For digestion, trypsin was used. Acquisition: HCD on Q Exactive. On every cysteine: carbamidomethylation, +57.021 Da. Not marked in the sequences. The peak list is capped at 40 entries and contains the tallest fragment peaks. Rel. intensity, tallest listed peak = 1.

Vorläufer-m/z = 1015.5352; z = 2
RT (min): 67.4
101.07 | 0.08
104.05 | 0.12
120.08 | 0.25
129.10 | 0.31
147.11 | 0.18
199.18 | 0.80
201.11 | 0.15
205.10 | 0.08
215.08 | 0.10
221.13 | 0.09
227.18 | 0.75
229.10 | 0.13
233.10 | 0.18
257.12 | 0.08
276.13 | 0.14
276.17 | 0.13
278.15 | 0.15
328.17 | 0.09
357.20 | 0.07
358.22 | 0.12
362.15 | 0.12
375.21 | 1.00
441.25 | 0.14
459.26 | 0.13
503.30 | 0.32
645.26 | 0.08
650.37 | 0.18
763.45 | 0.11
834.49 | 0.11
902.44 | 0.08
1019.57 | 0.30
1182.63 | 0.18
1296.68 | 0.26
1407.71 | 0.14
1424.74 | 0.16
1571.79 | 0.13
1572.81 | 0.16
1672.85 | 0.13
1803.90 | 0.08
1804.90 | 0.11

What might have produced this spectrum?
LIMTFQNYGQALFKPMK (prob. 0.99)

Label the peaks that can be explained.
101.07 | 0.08 Imm-Q
104.05 | 0.12 Imm-M
120.08 | 0.25 Imm-F
129.10 | 0.31 y1-H2O
147.11 | 0.18 y1
199.18 | 0.80 a2
201.11 | 0.15 internal-PM-CO
205.10 | 0.08 internal-MT-CO
215.08 | 0.10 internal-MT-H2O
221.13 | 0.09 ?
227.18 | 0.75 b2
229.10 | 0.13 internal-PM
233.10 | 0.18 internal-MT
257.12 | 0.08 internal-GQA
276.13 | 0.14 internal-FQ
276.17 | 0.13 internal-FK
278.15 | 0.15 y2
328.17 | 0.09 ?
357.20 | 0.07 y3-H2O
358.22 | 0.12 b3
362.15 | 0.12 ?
375.21 | 1.00 y3
441.25 | 0.14 b4-H2O
459.26 | 0.13 b4
503.30 | 0.32 y4
645.26 | 0.08 ?
650.37 | 0.18 y5
763.45 | 0.11 y6
834.49 | 0.11 y7
902.44 | 0.08 y15++
1019.57 | 0.30 y9
1182.63 | 0.18 y10
1296.68 | 0.26 y11
1407.71 | 0.14 y12-NH3
1424.74 | 0.16 y12
1571.79 | 0.13 y13
1572.81 | 0.16 y13 13C
1672.85 | 0.13 y14
1803.90 | 0.08 y15
1804.90 | 0.11 y15 13C

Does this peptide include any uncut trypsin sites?
No missed cleavages.

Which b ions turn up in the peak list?
b2, b3 and b4.